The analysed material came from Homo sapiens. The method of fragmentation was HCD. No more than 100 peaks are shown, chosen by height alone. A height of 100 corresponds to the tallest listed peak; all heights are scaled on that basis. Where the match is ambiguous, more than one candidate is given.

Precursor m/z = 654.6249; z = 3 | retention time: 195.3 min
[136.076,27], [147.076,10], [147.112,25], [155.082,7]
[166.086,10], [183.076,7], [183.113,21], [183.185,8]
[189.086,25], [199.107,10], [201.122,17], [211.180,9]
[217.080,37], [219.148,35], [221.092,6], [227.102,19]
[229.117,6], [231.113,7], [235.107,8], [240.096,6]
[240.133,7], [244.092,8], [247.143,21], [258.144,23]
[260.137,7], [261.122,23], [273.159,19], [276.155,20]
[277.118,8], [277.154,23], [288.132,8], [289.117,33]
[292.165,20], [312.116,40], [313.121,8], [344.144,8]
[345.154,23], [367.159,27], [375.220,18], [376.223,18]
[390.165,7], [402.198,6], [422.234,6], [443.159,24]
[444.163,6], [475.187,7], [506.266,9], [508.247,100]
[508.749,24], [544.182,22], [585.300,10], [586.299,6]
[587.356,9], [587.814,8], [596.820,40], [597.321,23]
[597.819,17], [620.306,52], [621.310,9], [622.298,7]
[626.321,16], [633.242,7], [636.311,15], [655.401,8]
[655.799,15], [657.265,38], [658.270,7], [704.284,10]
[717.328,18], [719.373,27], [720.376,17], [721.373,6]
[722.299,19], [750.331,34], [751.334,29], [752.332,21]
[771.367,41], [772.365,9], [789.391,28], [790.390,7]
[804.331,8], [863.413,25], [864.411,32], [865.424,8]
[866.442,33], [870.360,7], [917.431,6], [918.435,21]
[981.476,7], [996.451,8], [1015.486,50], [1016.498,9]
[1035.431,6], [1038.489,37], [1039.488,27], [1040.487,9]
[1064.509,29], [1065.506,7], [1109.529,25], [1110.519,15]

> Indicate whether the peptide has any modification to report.
Nope.

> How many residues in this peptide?
Peptide length = 18 residues.

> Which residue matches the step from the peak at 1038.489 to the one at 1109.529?
Difference 71.040, in line with alanine (A) (residue mass 71.037).

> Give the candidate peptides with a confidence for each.
SEVGYDAMAGDFVNMVEK - firm

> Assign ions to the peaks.
- 147.11: y1
- 276.16: y2
- 375.22: y3
- 506.27: y4
- 620.31: y5
- 719.37: y6
- 866.44: y7
- 981.48: y8
- 1038.49: y9
- 1109.53: y10
- 217.08: b2
- 722.30: b7
- 258.14: y2-H2O
- 704.28: b7-H2O
- 189.09: a2
- 244.09: int AGD
- 136.08: imm. Y
- 621.31: y5 isotope
- 720.38: y6 isotope
- 721.37: y6 2nd isotope
- 1039.49: y9 isotope
- 1040.49: y9 2nd isotope

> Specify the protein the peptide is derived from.
60 kDa heat shock protein, mitochondrial (HSPD1, P10809), residues 499 to 516.

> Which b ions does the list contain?
b2 and b7.

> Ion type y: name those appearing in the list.
y1, y2, y3, y4, y5, y6, y7, y8, y9 and y10.

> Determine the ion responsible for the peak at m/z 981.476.
The signal at m/z 981.476 corresponds to y8, namely the last 8 residues (DFVNMVEK), charge 1+.